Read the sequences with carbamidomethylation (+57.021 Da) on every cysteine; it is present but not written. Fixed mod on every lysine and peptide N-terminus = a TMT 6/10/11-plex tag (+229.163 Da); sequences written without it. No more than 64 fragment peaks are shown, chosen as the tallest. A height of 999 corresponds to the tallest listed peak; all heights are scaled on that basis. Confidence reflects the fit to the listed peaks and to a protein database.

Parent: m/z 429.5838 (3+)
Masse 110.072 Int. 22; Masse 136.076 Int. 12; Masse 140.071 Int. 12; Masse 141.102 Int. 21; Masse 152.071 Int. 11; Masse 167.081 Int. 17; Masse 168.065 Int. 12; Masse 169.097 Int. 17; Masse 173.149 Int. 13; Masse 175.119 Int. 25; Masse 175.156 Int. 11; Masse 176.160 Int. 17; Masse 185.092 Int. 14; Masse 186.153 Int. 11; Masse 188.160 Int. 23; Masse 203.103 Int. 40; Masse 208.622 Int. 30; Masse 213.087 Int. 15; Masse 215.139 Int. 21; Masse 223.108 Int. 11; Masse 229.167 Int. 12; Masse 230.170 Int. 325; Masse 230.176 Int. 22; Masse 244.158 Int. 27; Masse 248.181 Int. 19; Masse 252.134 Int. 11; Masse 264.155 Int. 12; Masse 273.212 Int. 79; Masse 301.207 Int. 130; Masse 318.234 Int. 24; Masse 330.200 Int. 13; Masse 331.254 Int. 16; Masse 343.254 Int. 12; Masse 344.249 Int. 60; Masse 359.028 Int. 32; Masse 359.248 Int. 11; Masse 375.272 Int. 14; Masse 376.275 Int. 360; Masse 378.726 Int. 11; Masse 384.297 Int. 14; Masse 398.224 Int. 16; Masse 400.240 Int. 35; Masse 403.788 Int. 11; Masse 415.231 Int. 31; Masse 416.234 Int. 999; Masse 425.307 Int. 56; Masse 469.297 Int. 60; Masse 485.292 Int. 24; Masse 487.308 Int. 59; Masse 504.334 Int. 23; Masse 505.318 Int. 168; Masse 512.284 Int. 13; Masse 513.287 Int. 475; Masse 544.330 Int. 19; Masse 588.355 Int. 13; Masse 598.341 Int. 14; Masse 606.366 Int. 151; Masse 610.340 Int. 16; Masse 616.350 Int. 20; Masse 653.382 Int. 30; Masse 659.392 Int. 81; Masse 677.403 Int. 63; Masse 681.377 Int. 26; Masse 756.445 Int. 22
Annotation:
int. PA-CO: 141.102
int. PA: 169.097
int. DP-CO: 185.092
int. DP: 213.087
whole tag: 230.170
y2-H2O(2+): 244.158
a1: 273.212
b1: 301.207
y4-H2O(2+): 330.200
y1-NH3: 359.248
y1: 376.275
y5-H2O(2+): 378.726
b2-H2O: 398.224
b2: 416.234
a3: 485.292
y2-H2O: 487.308
y2: 505.318
b3: 513.287
y3-H2O: 588.355
y3: 606.366
b4: 610.340
a5: 653.382
y4-H2O: 659.392
y4: 677.403
b5: 681.377
y5-H2O: 756.445
Peptide candidates:
1. ADPPATEK, probability 0.99
Calculated monoisotopic mass: 1285.7284 Da; Precursor error: +0.9 ppm; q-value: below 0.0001; Protein: GrpE protein homolog 1, mitochondrial (GRPEL1, Q9HAV7); Neutral mass: 1285.730 Da; Residues whose order the peaks leave open: none

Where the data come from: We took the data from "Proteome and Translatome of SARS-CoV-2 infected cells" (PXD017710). The sample was obtained from Homo sapiens. Experimental condition: run type: fraction series; material: cells; fraction: 2. The digest was prepared with trypsin. Note that the data were acquired on Q Exactive HF with HCD fragmentation.